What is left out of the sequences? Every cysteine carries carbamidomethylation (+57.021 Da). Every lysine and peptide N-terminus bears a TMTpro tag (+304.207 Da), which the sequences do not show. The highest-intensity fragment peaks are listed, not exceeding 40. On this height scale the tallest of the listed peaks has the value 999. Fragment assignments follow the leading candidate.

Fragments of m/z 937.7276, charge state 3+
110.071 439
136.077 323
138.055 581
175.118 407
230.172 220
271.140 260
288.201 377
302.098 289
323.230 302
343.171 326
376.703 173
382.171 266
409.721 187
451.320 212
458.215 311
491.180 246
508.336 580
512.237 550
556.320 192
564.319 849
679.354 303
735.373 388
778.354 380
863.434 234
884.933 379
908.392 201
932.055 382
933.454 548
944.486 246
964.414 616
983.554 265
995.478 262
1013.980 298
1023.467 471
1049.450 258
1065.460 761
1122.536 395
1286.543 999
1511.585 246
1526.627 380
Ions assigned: 564.32: b(2), 1065.46: y(9), 964.41: y(8), 1023.47: b(6), 175.12: y(1), 1122.54: b(7), 735.37: b(4), 932.06: prec-17^3, 778.35: y(6), 1526.63: b(10), 288.20: y(2), 136.08: immonium Y, 302.10: int(DEG), 271.14: int(VNG), 1511.59: y(13)-18, 863.43: b(5)
First choice: CVNGQCVCDEGYTGEDCSQLR
Est. probability: 0.99
Mods: only the fixed ones
Bond coverage: 11 of 20
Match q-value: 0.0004
Protein's organism: Homo sapiens
Neutral mass: 2810.161 Da

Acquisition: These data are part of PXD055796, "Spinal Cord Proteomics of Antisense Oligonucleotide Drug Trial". This sample is of Homo sapiens origin. Recorded for this sample: run type: fraction series; material: spinal cord tissue; extract: high-pH reversed-phase peptide fraction; fraction: 28. For digestion, trypsin was used. Fragmentation by HCD; spectra measured on Orbitrap Astral.